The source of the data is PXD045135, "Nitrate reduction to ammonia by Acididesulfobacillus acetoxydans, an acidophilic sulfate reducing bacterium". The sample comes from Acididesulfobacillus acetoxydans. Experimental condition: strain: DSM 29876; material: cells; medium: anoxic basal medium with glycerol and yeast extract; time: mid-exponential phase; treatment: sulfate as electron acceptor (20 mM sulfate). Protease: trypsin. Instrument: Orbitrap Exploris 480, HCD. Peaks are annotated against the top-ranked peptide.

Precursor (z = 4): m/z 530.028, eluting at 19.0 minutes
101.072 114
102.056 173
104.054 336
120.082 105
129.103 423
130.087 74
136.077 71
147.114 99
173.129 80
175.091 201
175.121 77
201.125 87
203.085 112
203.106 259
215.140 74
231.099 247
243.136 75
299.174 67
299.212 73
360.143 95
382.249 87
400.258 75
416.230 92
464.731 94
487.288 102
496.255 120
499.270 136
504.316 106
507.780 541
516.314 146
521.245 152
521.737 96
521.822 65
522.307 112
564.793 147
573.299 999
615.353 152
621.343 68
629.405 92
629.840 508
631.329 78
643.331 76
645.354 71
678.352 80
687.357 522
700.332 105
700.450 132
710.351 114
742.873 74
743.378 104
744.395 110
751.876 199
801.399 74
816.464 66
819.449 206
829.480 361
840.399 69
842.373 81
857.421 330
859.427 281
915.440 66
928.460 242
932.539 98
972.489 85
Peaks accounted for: 175.121 = y1; 416.230 = y4; 631.329 = y6; 507.780 = y9^2+; 573.299 = y10^2+; 629.840 = y11^2+; 751.876 = y13^2+; 299.212 = b3; 400.258 = b4; 487.288 = b5; 615.353 = b6; 744.395 = b7; 859.427 = b8; 972.489 = b9; 687.357 = b12^2+; 496.255 = b13^3+; 499.270 = y5-H2O; 564.793 = y10-NH3^2+; 621.343 = y11-NH3^2+; 742.873 = y13-H2O^2+; 743.378 = y13-NH3^2+; 382.249 = b4-H2O; 299.174 = b6-H2O^2+; 678.352 = b12-H2O^2+; 215.140 = internal-IT; 101.072 = immonium Q; 102.056 = immonium E; 104.054 = immonium M
Best hit: KGITSQEDLMNRINTGSPR - near certain
Mods: none
Molecular formula: C86H149N29O31S
Monoisotopic mass: 2116.0695 Da
Explained intensity: 53%
Bond coverage: 12 of 18
Source protein: Uncharacterized protein (DEACI_1135, A0A8S0WF03)
Taxon: Acididesulfobacillus acetoxydans
Precursor neutral mass: 2116.083 Da
Residues the ladder does not order: K1-I3, N11-R12, N14-T15, G16-P18